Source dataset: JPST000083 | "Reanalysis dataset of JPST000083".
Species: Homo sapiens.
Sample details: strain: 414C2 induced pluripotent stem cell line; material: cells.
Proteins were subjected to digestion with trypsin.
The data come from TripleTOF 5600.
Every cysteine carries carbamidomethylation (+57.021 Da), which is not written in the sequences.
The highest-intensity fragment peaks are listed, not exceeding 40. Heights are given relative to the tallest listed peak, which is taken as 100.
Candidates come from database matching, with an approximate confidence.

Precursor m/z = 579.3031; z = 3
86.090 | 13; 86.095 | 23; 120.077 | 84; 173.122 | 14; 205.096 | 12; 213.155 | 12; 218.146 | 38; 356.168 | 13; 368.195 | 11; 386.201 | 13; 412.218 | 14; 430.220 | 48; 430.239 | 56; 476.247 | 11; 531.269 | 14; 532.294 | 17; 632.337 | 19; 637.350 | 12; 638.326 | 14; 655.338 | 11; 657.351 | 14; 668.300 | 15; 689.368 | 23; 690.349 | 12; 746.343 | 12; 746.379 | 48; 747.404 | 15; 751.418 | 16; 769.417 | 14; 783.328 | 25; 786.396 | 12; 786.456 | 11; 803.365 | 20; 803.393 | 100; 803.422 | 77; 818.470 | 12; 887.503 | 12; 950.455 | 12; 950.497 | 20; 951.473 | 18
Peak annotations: 218.146 is y(2) +AK | 531.269 is y(5) +TPD | 632.337 is y(6) +T | 746.379 is y(8) +GG | 803.393 is y(9) +G | 950.455 is y(10) +F | 386.201 is b(4) | 412.218 is y(4)-H2O | 368.195 is b(4)-H2O | 655.338 is b(7)-H2O | 769.417 is b(8)-NH3 | 86.095 is imm(L/I)
Top hit: LGNTISSLFGGGTTPDAK - 90%
PTMs: none
Monoisotopic mass: 1734.8788 Da
Error: +5.0 ppm
Share of listed intensity explained: 34%
Bond coverage: 7 of 17
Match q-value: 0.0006
Organism: Homo sapiens
Measured neutral mass: 1734.887 Da